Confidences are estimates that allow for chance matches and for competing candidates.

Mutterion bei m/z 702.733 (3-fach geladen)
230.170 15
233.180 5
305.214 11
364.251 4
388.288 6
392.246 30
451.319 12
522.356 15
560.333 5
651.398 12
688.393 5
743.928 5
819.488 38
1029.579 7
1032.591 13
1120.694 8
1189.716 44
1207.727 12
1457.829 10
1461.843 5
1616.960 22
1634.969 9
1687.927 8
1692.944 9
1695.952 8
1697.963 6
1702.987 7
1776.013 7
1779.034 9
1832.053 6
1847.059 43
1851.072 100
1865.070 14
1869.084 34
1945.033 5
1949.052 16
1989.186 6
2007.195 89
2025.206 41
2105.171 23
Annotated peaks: 305.214 = tag ion; 364.251 = a1; 392.246 = b1; 451.319 = y1; 522.356 = y2; 560.333 = b3; 651.398 = y3; 688.393 = b5; 743.928 = b10-H3PO4^2+; 819.488 = y5; 1120.694 = b6; 1189.716 = b7-H3PO4; 1616.960 = y11-H3PO4
Ranking: {"(tmtpro)-SPAGAK(tmtpro)S(ph)PAEAK(tmtpro)": "99%"}
PTMs: a TMTpro tag on the N-terminus, a TMTpro tag on K6, phosphorylation on S7 and a TMTpro tag on K12 | Formula: C71[13C]21H156N17[15N]6O29P | Theoretical neutral mass: 2105.1704 Da | Backbone bonds with an ion: 8 of 11 | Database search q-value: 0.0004 | From protein: Neurofilament heavy polypeptide (Nefh, P16884) | Neutral mass: 2105.177 Da

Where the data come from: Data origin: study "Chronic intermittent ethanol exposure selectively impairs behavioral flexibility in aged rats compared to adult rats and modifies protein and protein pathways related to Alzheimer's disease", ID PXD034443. Source organism: Rattus norvegicus. Sample conditions: material: hippocampus; time: aged (70 weeks old at start); extract: phosphopeptide enrichment; tmt mix: ethanol gavage and water gavage rats; fraction: 4. Proteins were proteolysed with trypsin. The mass spectrometer used for acquisition was Q Exactive HF.